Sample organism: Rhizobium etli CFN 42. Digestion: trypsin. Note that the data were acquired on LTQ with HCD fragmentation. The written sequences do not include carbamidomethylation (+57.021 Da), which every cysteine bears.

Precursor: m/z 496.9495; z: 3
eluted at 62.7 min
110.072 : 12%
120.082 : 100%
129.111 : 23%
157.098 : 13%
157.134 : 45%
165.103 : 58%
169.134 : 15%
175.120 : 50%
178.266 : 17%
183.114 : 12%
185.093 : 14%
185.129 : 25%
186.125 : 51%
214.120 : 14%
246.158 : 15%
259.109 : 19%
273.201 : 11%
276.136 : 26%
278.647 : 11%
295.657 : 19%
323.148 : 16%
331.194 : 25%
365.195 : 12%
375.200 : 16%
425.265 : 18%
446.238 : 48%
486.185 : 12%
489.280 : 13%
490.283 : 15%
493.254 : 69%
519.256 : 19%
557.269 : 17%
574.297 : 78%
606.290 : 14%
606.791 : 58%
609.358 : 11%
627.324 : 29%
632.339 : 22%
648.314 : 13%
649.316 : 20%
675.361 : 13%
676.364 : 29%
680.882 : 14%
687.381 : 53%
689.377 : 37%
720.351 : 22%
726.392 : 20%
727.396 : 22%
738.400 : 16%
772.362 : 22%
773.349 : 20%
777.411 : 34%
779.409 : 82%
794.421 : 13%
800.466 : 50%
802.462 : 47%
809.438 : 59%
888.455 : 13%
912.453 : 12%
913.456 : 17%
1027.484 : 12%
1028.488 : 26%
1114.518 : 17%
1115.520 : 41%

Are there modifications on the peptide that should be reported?
None to report.

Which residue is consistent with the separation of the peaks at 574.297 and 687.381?
Measured gap 113.084 versus residue mass 113.084: a match to leucine or isoleucine (L/I).

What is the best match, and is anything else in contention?
- VHQQPVLIQAAER [0.99]

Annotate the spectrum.
imm(H): 110.072
y1: 175.120
y5-H2O^2: 278.647
b5^2: 295.657
b3: 365.195
y3: 375.200
y4: 446.238
y9-NH3^2: 490.283
b4: 493.254
y5-NH3: 557.269
y5: 574.297
y6: 687.381
b6: 689.377
y7: 800.466
b7: 802.462
Probably co-isolated: FQPSDGEVSDLHR [z=3] - b2 276.136, y3 425.265, y5 627.324, y6 726.392, y8 912.453, y9 1027.484, y10 1114.518